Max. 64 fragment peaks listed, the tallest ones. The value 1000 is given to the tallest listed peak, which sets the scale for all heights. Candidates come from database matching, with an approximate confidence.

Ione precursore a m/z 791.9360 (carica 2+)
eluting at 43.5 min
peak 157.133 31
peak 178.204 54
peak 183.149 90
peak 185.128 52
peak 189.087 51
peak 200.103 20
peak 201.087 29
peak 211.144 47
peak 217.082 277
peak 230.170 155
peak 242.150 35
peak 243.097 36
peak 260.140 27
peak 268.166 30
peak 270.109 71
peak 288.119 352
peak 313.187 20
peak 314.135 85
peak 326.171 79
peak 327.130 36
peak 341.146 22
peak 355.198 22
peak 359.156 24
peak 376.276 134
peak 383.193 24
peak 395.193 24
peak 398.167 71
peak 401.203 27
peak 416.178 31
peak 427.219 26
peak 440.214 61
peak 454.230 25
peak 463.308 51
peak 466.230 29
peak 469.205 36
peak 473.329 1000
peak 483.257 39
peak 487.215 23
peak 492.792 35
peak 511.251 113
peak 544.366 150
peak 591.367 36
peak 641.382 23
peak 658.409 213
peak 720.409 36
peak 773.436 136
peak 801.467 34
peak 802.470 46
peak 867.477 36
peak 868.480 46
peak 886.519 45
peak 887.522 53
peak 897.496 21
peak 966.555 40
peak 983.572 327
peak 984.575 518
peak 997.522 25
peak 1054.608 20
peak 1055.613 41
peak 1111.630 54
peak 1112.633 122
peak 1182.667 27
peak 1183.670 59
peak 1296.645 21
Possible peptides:
1. SEALAGAPLDNAPK(+229.16), probability 99%
Mods: a TMT 6/10/11-plex tag on K14
Monoisotopic mass: 1581.8565 Da
Precursor error: +0.6 ppm
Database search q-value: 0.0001
Protein match: Large ribosomal subunit protein bL12m (Mrpl12, Q9DB15)
Position in protein: 46-59
Observed mass: 1581.857 Da
Annotation:
int AL-CO: 157.133
int PL-CO: 183.149
int AL: 185.128
a2: 189.087
int AGA: 200.103
int EA: 201.087
int PL: 211.144
b2: 217.082
cleaved tag: 230.170
int LAG: 242.150
b3-H2O: 270.109
b3: 288.119
int ALAG: 313.187
int PLD: 326.171
y1: 376.276
b4-H2O: 383.193
int DNAP: 398.167
b4: 401.203
int PLDN: 440.214
b5-H2O: 454.230
y2: 473.329
b6-H2O: 511.251
y3: 544.366
y4-NH3: 641.382
y4: 658.409
y5: 773.436
y6: 886.519
y7-NH3: 966.555
y7: 983.572
y8: 1054.608
y9: 1111.630
y10: 1182.667

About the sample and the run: Derived from Mus musculus. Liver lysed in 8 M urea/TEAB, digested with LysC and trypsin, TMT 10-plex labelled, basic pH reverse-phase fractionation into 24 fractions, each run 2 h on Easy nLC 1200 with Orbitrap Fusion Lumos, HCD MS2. Recorded for this sample: run type: fraction series; material: liver; genotype: Hlcs floxed; time: 24 h fasted; tmt mix: eGFP-injected control and iCre-injected Hlcs liver knockout; fraction: 10. Cleaved with trypsin. The instrument in this experiment was Orbitrap Fusion Lumos; ions were fragmented by HCD.